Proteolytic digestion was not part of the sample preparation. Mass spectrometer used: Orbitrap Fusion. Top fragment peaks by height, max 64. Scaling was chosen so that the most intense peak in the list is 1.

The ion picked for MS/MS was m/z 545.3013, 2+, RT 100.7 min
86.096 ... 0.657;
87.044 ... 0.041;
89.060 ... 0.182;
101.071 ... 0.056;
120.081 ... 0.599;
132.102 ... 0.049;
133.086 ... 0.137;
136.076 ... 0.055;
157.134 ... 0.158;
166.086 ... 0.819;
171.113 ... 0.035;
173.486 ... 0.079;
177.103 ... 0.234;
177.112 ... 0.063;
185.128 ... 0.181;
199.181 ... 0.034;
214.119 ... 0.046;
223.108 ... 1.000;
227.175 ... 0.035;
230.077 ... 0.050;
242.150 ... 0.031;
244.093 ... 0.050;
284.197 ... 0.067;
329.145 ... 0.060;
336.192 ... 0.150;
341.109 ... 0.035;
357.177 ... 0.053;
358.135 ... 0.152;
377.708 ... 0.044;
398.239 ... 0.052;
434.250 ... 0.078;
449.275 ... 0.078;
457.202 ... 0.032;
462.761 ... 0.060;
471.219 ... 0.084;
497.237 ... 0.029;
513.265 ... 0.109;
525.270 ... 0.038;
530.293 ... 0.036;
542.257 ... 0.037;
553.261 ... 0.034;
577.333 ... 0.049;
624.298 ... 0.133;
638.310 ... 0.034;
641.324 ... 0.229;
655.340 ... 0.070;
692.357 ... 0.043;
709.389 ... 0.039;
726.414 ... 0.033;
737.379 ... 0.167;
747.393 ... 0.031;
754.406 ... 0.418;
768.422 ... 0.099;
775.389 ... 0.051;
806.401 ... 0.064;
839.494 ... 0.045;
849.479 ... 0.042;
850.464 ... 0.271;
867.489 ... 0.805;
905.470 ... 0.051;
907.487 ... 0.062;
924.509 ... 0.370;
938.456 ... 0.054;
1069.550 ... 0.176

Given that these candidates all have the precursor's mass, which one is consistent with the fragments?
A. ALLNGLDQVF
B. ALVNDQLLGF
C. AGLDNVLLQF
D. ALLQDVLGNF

B

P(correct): 99%
Peaks accounted for:
| m/z | ion |
|---|---|
| 166.086 | y1 +F |
| 223.108 | y2 +G |
| 336.192 | y3 +L |
| 449.275 | y4 +L |
| 577.333 | y5 +Q |
| 692.357 | y6 +D |
| 806.401 | y7 +N |
| 905.470 | y8 +V |
| 185.128 | b2 +AL |
| 284.197 | b3 +V |
| 398.239 | b4 +N |
| 513.265 | b5 +D |
| 641.324 | b6 +Q |
| 754.406 | b7 +L |
| 867.489 | b8 +L |
| 924.509 | b9 +G |
| 624.298 | b6-17 |
| 737.379 | b7-17 |
| 849.479 | b8-18 |
| 850.464 | b8-17 |
| 907.487 | b9-17 |
| 157.134 | a2 |
| 726.414 | a7 |
| 839.494 | a8 |
| 171.113 | internal-LG |
| 199.181 | internal-LL-28 |
| 214.119 | internal-VN |
| 227.175 | internal-LL |
| 230.077 | internal-ND |
| 242.150 | internal-QL |
| 244.093 | internal-DQ |
| 329.145 | internal-VND |
| 357.177 | internal-DQL |
| 358.135 | internal-NDQ |
| 457.202 | internal-VNDQ |
| 471.219 | internal-NDQL |
| 86.096 | imm(L/I) |
| 101.071 | imm(Q) |
| 120.081 | imm(F) |